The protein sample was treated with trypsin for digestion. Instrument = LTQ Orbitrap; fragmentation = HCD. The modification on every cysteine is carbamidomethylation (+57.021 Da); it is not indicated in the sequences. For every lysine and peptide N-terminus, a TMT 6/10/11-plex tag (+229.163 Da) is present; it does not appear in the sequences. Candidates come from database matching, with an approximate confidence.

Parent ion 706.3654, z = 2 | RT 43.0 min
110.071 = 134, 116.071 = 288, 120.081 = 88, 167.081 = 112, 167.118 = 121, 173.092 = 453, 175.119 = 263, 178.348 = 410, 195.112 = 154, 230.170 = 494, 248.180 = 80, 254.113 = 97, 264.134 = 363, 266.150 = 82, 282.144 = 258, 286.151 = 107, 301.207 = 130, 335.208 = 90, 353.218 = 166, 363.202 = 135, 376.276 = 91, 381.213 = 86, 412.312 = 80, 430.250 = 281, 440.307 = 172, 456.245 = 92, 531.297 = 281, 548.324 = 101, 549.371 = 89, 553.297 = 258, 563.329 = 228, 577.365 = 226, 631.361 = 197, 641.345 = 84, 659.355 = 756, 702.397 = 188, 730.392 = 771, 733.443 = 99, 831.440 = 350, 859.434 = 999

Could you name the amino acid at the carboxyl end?
Proline (P).

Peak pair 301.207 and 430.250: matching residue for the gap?
They sit 129.043 apart, and that matches glutamate (E) (residue mass 129.043).

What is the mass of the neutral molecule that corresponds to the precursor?
Multiplying (m/z − 1.00728) by 2 gives a neutral mass of 1410.716 Da.

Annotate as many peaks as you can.
116.071: y1
167.118: PP-CO internal
173.092: y2
195.112: PP internal
230.170: intact tag
264.134: PPS-H2O internal
282.144: PPS internal
301.207: b1
381.213: PPSV internal
430.250: b2
456.245: y5
531.297: b3
553.297: y6
631.361: a4
641.345: b4-H2O
659.355: b4
702.397: a5
730.392: b5
831.440: a6
859.434: b6

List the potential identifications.
AETQAEPPSVGP (prob. 0.99)

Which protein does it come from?
Conserved oligomeric Golgi complex subunit 8 (COG8, Q96MW5, Homo sapiens), residues 601 to 612.

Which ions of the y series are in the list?
y1, y2, y5 and y6.